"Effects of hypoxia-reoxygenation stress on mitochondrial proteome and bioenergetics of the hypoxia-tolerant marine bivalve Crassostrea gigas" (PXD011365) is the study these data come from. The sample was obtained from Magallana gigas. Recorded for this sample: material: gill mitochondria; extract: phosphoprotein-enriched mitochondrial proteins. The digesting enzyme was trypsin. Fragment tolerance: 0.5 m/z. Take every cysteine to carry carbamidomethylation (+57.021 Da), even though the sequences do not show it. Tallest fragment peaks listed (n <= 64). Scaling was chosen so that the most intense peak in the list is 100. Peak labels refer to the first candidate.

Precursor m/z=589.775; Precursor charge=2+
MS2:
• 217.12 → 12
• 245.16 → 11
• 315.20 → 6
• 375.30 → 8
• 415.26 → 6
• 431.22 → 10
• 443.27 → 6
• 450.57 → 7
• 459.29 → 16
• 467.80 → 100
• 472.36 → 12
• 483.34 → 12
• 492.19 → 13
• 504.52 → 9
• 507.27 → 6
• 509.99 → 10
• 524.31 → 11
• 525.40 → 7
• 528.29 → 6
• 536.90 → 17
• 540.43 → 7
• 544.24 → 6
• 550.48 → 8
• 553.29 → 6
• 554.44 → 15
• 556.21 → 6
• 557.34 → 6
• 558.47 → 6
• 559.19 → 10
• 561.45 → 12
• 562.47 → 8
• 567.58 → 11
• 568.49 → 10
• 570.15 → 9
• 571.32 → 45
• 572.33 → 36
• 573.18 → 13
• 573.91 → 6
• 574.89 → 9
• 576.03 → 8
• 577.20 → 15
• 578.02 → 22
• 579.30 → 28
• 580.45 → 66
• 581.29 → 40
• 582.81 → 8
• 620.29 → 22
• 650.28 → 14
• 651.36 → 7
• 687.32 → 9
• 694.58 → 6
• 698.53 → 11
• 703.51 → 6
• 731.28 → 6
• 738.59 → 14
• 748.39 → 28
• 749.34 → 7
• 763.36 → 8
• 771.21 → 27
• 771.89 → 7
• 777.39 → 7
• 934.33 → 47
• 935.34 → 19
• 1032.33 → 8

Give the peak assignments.
492.19 [y4], 620.29 [y5 +Q], 748.39 [y6 +Q], 934.33 [y7 +W], 467.80 [y7++], 524.31 [y8++ +I], 245.16 [b2 +MI], 431.22 [b3 +W], 559.19 [b4 +Q], 687.32 [b5 +Q], 1032.33 [b8 +NCA], 731.28 [y6-NH3], 217.12 [a2], 580.45 [precursor-H2O++], 749.34 [y6 isotope], 935.34 [y7 isotope]

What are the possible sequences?
MIWQQNCAK (confidence 99%)

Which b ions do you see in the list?
b2, b3, b4, b5 and b8.

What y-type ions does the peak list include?
y4, y5, y6, y7 and y8.

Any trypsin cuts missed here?
No.